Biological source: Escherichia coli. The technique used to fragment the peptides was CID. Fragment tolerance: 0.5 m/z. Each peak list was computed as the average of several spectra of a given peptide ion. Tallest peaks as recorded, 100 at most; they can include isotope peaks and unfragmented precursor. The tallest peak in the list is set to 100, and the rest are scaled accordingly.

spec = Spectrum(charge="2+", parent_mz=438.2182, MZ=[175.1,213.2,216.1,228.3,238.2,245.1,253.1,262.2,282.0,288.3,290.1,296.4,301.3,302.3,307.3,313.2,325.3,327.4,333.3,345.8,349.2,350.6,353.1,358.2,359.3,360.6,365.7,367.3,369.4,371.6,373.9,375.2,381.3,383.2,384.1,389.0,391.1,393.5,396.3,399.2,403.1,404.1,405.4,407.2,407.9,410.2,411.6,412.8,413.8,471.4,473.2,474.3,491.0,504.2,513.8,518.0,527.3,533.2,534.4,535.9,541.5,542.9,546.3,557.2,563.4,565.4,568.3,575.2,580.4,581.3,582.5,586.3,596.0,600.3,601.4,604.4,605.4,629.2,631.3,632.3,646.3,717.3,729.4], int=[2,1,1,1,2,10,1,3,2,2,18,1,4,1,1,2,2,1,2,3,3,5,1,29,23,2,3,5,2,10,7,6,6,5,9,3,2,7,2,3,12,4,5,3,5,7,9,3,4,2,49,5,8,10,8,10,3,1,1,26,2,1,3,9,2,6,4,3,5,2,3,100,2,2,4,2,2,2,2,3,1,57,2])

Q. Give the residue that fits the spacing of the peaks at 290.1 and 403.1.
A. Delta = 113.0; match: leucine or isoleucine (L/I) (residue mass 113.1).

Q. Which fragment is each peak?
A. 586.3 is y6+; 717.3 is y7+; 473.2 is y5+; 358.2 is y4+; 290.1 is b3+; 403.1 is b4+; 557.2 is b6-H2O+; 375.2 is a4+; 474.3 is y5+ isotope; 301.3 is y3+; 404.1 is b4+ isotope; 568.3 is y6-H2O+; 575.2 is b6+; 632.3 is b7+; 729.4 is b8+

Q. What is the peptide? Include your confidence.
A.
  TGMLDGGPK: very strong